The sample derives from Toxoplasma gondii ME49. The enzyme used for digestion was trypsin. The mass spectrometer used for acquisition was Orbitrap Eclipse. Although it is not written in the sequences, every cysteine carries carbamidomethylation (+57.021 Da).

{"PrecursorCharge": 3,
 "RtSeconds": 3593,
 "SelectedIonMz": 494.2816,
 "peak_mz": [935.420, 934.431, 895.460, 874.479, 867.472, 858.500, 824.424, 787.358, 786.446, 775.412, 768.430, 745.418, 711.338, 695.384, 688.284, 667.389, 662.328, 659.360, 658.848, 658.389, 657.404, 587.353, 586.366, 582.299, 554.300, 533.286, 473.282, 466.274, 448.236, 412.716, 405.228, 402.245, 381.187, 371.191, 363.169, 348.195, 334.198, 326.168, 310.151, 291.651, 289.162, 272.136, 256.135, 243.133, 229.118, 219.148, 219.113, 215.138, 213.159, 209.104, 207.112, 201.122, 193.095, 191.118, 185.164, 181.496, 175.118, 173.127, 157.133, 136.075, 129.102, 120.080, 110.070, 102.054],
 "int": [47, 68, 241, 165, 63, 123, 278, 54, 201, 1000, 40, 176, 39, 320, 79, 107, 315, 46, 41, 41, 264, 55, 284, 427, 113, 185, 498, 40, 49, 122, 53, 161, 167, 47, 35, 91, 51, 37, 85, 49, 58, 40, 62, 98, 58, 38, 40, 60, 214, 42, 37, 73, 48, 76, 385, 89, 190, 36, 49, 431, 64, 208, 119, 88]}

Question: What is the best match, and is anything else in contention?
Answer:
  GREAPALEALALNR [99%]

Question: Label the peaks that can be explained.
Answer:
- y1, 175.118
- y2, 289.162
- y3, 402.245
- y4, 473.282
- y5, 586.366
- y6, 657.404
- y7, 786.446
- b5 2+, 256.135
- b6, 582.299
- b6 2+, 291.651
- b7, 695.384
- b7 2+, 348.195
- b8, 824.424
- b8 2+, 412.716
- b9, 895.460
- b9 2+, 448.236
- y2-NH3, 272.136
- y7-H2O, 768.430
- a6, 554.300
- a7, 667.389
- a9, 867.472
- immonium E, 102.054